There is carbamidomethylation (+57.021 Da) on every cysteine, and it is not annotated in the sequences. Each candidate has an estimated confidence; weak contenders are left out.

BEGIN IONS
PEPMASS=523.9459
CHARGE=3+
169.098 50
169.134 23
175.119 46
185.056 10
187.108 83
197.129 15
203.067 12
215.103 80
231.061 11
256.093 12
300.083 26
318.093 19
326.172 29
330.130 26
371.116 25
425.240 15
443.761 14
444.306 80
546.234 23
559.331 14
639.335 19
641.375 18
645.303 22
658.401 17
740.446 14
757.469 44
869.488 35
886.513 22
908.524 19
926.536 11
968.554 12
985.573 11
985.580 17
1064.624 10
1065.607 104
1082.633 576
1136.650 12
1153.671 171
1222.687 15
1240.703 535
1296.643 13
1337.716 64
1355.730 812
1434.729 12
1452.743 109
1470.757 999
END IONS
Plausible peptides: {"VDDSAPVEVVDLRR": "99%"}
Modifications: none | Calculated monoisotopic mass: 1568.8158 Da | Precursor mass error: +0.0 ppm | Matched intensity: 97% | Cleavages seen: 12 of 13 | Species: Trichoplusia ni | Measured neutral mass: 1568.816 Da | Order not fixed by the main ion series: L12-R13
Fragment assignments:
  1470.76 y13
  1355.73 y12
  1082.63 y9
  1240.70 y11
  1153.67 y10
  1452.74 y13-H2O
  1065.61 y9-NH3
  187.11 a2
  215.10 b2
  444.31 y3
  1337.72 y12-H2O
  169.10 int(AP)
  175.12 y1
  757.47 y6
  869.49 y7-NH3
  326.17 int(PVE)
  330.13 b3
  300.08 int(DDS-H2O)
  169.13 int(PV-CO)
  886.51 y7
  639.34 int(PVEVVD)
  318.09 int(DDS)
  641.38 y5-NH3
  985.58 y8
  658.40 y5
  197.13 int(PV)
  425.24 int(PVEV)
  1222.69 y11-H2O
  740.45 y6-NH3
  559.33 y4
  443.76 y7^2
  968.55 y8-NH3
  203.07 int(DS)
  1136.65 y10-NH3
  231.06 int(DD)
  185.06 int(DS-H2O)
  1064.62 y9-H2O

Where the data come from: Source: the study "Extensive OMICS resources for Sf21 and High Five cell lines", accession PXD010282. Species in the dataset: Spodoptera frugiperda and Trichoplusia ni. Sample details: strain: High Five; material: cells; extract: tryptic peptides, high pH reversed-phase prefractionated; method: MaxQuant Andromeda peak list, HCD FTMS. Digest: trypsin. These are deconvoluted peaks, so an ion of higher charge, the precursor included, can appear at its 1+ m/z.